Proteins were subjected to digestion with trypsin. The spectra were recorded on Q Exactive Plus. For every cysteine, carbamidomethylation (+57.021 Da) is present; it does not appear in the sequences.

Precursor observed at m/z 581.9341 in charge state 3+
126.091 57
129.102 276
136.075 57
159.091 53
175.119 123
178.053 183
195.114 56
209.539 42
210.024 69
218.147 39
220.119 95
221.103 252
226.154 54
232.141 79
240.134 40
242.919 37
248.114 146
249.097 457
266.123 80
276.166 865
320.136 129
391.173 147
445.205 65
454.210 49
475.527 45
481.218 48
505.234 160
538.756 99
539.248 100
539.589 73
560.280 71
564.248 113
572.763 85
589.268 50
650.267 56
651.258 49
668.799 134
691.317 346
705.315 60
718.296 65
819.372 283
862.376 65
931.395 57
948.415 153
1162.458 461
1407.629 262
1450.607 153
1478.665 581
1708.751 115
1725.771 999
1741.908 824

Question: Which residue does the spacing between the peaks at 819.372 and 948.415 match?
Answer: Between the peaks lies a gap of 129.043, matching glutamate (E), for which the residue mass is 129.043.

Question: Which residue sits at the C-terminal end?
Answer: Arginine [R].

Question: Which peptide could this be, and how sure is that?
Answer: QHAAMEKEQWNDTR
P(correct): 99%
Other possibilities: none in contention

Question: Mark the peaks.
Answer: immonium W at 159.09, y1 at 175.12, b2-H2O at 248.11, b2-NH3 at 249.10, b2 at 266.12, y2 at 276.17, b3-NH3 at 320.14, b4-NH3 at 391.17, b8-H2O 2+ at 454.21, y4 at 505.23, y8 2+ at 538.76, y13 3+ at 539.25, b6-H2O at 650.27, b6-NH3 at 651.26, y10 2+ at 668.80, y5 at 691.32, y6 at 819.37, y7-NH3 at 931.40, y7 at 948.42, y11 at 1407.63, b12-H2O at 1450.61, y12 at 1478.67